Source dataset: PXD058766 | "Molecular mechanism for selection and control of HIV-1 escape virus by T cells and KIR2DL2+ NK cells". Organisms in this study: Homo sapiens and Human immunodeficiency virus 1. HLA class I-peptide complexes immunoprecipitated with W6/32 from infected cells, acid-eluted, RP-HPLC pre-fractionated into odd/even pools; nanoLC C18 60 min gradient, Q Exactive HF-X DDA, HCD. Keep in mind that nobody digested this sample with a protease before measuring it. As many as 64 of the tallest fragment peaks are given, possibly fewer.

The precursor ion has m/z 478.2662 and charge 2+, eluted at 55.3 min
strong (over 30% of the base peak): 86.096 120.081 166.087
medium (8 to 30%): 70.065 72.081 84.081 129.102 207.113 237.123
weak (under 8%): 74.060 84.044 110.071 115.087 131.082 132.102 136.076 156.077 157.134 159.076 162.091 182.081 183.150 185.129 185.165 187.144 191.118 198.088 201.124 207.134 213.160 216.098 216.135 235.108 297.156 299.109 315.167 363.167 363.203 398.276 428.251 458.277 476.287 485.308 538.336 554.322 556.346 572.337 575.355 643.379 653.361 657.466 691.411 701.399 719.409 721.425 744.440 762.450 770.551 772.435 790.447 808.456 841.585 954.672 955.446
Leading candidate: FSKLVGSAF
Reliability: 99%
Mods: none
Calculated monoisotopic mass: 954.5175 Da
Precursor mass error: +0.4 ppm
Share of listed intensity explained: 75%
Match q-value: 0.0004
Protein's organism: Homo sapiens
Neutral mass: 954.518 Da
Order not fixed by the main ion series: G6-S7
Annotated peaks: 72.081 Imm-V; 84.081 Imm-K-NH3; 86.096 Imm-L/I; 120.081 Imm-F; 131.082 SA-CO internal; 159.076 SA internal; 166.087 y1; 185.165 LV-CO internal; 198.088 GSA-H2O internal; 207.113 a2; 213.160 LV internal; 216.098 GSA internal; 216.135 SK internal; 235.108 b2; 237.123 y2; 315.167 VGSA internal; 363.167 y4-H2O; 363.203 b3; 398.276 KLVG internal; 458.277 b4-H2O; 476.287 b4; 575.355 b5; 691.411 a7; 701.399 b7-H2O; 719.409 b7; 721.425 y7; 762.450 a8; 772.435 b8-H2O; 790.447 b8; 808.456 y8